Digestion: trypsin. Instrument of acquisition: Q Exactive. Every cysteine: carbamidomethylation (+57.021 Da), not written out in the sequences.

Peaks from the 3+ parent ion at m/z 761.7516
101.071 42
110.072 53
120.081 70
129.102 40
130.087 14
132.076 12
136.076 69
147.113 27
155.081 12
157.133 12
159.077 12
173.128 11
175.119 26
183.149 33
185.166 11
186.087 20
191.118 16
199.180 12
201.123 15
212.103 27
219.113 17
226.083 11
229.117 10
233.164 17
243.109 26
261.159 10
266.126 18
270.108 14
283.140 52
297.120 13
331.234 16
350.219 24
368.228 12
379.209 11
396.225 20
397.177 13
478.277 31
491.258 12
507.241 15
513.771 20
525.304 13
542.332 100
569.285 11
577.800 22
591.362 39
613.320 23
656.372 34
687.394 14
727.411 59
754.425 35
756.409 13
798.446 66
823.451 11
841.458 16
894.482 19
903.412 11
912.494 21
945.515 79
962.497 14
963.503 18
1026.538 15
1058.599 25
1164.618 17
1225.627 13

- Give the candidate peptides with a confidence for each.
  LVHQLYSANQALFAANPNALK
Reliability: 90%
Runners-up: none found

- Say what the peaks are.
  imm. Q (101.071), imm. H (110.072), imm. F (120.081), y(1)-H2O (129.102), y(1)-NH3 (130.087), imm. Y (136.076), y(1) (147.113), int SA (159.077), a(2) (185.166), int AN (186.087), int FA-CO (191.118), int NP (212.103), int FA (219.113), int LF-CO (233.164), int NQ (243.109), int LF (261.159), int HQ (266.126), int ANP (283.140), y(3) (331.234), b(3) (350.219), int HQL (379.209), int PNAL (396.225), b(4) (478.277), b(9) 2+ (513.771), y(5)-NH3 (525.304), y(5) (542.332), b(10)-NH3 2+ (569.285), b(10) 2+ (577.800), b(5) (591.362), b(11) 2+ (613.320), y(6) (656.372), y(7) (727.411), b(6) (754.425), y(15)-H2O 2+ (756.409), y(8) (798.446), b(7)-H2O (823.451), b(7) (841.458), b(8)-H2O (894.482), b(8) (912.494), y(9) (945.515), b(9) (1026.538), y(10) (1058.599), b(11) (1225.627)

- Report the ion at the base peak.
  The signal at m/z 542.332 is annotated y(5): the last 5 residues (PNALK), charge 1+.

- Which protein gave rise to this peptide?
  Karyopherin Kap123 (NCU05650, Q7S610), residues 1069 to 1089.